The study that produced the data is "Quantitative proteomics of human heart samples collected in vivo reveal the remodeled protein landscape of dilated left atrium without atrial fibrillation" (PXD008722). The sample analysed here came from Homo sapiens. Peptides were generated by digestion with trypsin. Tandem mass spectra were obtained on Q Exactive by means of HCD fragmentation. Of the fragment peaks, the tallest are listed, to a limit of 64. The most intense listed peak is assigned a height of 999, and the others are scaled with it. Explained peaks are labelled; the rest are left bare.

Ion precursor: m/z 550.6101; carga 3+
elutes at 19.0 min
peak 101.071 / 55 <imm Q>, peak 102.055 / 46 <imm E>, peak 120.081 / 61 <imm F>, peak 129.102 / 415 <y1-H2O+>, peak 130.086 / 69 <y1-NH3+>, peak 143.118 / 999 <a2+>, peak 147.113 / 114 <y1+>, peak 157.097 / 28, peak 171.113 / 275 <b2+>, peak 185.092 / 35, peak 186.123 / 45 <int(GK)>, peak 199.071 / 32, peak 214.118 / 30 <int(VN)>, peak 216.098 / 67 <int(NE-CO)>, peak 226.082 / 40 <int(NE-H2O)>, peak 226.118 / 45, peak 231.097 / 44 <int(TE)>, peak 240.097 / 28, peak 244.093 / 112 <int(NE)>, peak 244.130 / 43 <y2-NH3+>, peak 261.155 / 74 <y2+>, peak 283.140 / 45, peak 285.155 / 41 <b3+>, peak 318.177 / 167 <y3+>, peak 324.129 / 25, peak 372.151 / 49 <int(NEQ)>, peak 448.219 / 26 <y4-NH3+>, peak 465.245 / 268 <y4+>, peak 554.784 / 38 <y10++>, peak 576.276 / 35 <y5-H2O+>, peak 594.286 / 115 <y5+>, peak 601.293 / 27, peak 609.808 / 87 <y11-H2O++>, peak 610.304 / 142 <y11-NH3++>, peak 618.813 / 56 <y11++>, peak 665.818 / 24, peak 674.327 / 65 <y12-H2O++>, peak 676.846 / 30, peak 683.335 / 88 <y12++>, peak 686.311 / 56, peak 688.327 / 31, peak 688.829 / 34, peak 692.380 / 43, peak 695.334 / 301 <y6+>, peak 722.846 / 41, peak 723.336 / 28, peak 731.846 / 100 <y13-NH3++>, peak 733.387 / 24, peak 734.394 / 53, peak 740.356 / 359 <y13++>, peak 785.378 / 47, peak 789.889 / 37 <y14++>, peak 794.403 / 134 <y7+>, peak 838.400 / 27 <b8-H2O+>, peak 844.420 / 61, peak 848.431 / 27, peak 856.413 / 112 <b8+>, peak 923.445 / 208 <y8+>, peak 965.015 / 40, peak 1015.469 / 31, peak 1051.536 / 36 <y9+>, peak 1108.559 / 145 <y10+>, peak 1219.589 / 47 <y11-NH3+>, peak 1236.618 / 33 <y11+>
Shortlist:
  AVNEQGKEVTEFGNK, probability 99%
Precursor mass error: +1.7 ppm
Cleavages seen: 14 of 14
Protein match: Prostaglandin E synthase 2 (PTGES2, Q9H7Z7)
Measured neutral mass: 1648.808 Da